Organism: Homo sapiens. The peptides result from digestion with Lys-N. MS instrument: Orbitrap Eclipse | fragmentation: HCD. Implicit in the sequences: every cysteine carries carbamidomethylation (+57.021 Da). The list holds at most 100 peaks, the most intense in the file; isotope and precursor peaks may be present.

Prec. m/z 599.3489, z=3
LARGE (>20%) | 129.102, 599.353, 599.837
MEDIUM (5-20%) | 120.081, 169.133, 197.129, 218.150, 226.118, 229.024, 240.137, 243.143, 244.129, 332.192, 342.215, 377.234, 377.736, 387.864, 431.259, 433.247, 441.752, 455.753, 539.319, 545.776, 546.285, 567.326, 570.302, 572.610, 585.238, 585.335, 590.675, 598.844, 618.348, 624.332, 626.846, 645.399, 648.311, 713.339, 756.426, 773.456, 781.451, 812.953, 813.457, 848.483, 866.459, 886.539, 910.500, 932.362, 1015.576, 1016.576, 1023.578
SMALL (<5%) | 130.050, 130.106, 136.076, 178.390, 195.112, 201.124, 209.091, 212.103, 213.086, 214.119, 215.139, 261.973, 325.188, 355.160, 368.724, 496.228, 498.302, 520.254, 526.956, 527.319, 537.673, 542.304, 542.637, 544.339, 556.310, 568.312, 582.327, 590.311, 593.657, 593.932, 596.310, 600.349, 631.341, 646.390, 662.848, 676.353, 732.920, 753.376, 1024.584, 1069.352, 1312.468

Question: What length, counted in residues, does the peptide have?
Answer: 16 residues long.

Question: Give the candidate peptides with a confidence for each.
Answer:
1) KNVKDPVEIQTLVNKA | confident

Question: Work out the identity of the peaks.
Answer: 201.12 y2-NH3, 218.15 y2, 226.12 b2-NH3, 243.14 b2, 325.19 b3-NH3, 332.19 y3, 342.22 b3, 431.26 y4, 455.75 b8²⁺, 527.32 y5-NH3, 544.34 y5, 567.33 b5-H2O, 568.31 b5-NH3, 585.34 b5, 626.85 b11²⁺, 645.40 y6, 732.92 b13²⁺, 756.43 y7-NH3, 773.46 y7, 781.45 b7, 886.54 y8, 910.50 b8, 1015.58 y9, 1016.58 y9 isotope, 1023.58 b9, 1024.58 b9 isotope

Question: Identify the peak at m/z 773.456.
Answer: Peak at m/z 773.456, assigned y7: the last 7 residues (QTLVNKA), charge 1+.

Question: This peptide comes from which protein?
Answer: LYR motif-containing protein 4 (LYRM4, Q9HD34), residues 44 to 59.